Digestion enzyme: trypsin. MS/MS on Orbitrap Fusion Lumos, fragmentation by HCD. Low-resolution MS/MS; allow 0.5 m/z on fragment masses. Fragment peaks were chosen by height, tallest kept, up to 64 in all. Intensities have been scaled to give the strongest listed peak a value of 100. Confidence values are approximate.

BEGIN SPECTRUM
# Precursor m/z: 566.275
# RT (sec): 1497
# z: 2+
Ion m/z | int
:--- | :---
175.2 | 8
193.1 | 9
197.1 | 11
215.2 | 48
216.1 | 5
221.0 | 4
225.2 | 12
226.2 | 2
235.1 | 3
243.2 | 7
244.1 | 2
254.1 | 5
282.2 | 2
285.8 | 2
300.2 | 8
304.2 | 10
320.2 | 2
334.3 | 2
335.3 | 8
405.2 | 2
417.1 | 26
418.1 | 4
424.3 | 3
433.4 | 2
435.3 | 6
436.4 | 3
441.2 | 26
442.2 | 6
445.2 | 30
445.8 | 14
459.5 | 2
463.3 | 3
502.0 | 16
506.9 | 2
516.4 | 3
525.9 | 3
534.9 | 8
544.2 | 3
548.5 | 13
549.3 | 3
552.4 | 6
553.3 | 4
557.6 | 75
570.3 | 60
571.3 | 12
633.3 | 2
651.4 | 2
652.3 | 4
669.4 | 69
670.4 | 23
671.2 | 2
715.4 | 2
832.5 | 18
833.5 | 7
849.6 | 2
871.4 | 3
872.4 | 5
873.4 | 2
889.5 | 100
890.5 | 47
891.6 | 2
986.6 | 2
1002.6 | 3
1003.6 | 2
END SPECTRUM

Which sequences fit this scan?
1. ELGYVEHER (0.99)

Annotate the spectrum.
  175.2 y1 +R
  304.2 y2 +E
  441.2 y3 +H
  570.3 y4 +E
  285.8 y4++
  669.4 y5 +V
  335.3 y5++
  832.5 y6 +Y
  417.1 y6++
  889.5 y7 +G
  1002.6 y8 +L
  502.0 y8++
  243.2 b2 +EL
  300.2 b3 +G
  463.3 b4 +Y
  424.3 y3-NH3
  651.4 y5-H2O
  652.3 y5-NH3
  871.4 y7-H2O
  872.4 y7-NH3
  225.2 b2-H2O
  282.2 b3-H2O
  544.2 b5-H2O
  215.2 a2
  435.3 a4
  445.2 y7++ or b4-H2O
  557.6 precursor-H2O++
  442.2 y3 isotope
  571.3 y4 isotope
  670.4 y5 isotope
  833.5 y6 isotope
  873.4 y7-NH3 isotope
  890.5 y7 isotope
  1003.6 y8 isotope

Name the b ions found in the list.
b2, b3 and b4.

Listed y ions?
y1, y2, y3, y4, y5, y6, y7 and y8.

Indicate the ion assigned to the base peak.
The ion y7 accounts for m/z 889.5: the last 7 residues (GYVEHER), charge 1+.